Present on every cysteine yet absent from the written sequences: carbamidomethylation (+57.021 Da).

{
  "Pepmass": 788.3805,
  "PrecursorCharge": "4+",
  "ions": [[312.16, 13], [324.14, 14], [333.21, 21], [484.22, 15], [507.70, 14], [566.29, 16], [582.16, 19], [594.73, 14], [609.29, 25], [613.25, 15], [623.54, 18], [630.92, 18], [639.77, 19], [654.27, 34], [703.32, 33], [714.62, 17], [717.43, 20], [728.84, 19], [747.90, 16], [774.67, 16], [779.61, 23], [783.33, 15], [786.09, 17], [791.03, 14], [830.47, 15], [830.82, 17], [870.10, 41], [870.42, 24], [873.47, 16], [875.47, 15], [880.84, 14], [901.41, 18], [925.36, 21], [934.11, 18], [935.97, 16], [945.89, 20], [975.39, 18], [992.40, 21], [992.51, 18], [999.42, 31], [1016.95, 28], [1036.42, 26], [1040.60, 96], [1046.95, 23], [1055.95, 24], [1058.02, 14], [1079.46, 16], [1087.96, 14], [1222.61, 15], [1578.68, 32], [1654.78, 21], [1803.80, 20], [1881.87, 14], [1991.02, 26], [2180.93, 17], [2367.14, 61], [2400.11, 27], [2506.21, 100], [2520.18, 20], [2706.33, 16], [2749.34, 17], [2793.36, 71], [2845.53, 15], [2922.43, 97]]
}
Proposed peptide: EVESVTPEHCIFASNTSALPINQIAAVSK with a calcium ion in place of two protons (+37.947 Da); the site is not settled
Assignment confidence: 40%
Close rivals: other (confidence 60%)
Neutral mass: 3149.493 Da
Peak annotations:
- y23, 2506.21
- y27, 2922.43
- y10, 1040.60
- y26, 2793.36
- b18^2, 999.42
- b19^2, 1055.95
- b19-H2O^2, 1046.95
- y3, 333.21
- y25, 2706.33
- y8, 830.47

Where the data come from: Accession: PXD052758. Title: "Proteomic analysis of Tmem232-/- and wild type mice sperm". Source organism: Mus musculus. Sample conditions: material: sperm from caudal epididymis; time: 8 weeks old; multiplexed genotypes: Tmem232 knockout and wild type. enzyme=trypsin. Instrument of acquisition: timsTOF Pro. Charge deconvolution was applied to those fragments whose charge was readable.